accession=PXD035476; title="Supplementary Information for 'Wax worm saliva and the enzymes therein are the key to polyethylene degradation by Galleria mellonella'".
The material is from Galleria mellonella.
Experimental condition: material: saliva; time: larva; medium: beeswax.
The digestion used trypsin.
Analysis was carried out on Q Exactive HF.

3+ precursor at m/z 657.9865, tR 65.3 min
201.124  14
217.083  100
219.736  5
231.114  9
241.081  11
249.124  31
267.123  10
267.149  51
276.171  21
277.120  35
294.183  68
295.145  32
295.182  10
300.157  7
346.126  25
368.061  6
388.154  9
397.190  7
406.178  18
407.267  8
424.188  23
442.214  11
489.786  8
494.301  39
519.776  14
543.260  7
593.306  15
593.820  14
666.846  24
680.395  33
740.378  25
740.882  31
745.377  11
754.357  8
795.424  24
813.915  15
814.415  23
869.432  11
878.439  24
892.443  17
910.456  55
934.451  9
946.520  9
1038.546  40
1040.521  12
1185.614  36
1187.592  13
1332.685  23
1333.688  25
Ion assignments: y2 +FK 294.183, y3 +L 407.267, y4 +S 494.301, y6 +SV 680.395, y7 +D 795.424, y8 +D 910.456, y9 +K 1038.546, y9++ 519.776, y10 +F 1185.614, y10++ 593.306, y11 +F 1332.685, y11++ 666.846, y12++ +F 740.378, y13++ +F 813.915, y14++ +E 878.439, b2 +SE 217.083, b3 +E 346.126, y2-H2O 276.171, y8-H2O 892.443, y14-H2O++ 869.432, y15-NH3++ 934.451, int SL 201.124, int EF-CO 249.124, int FF-CO 267.149, int EF 277.120, int FF 295.145, int EFF-H2O 406.178, int EFF 424.188, int FFF 442.214, y12++ isotope 740.882, y13++ isotope 814.415, y11 isotope 1333.688
ID: SEEFFFFKDDSVSLFK, 99%
Calculated monoisotopic mass: 1970.9302 Da
Mass error: +3.8 ppm
Bonds covered: 12 of 15
Species: Galleria mellonella
Precursor neutral mass: 1970.938 Da
Residues the ladder does not order: S1-E2, S11-V12, F15-K16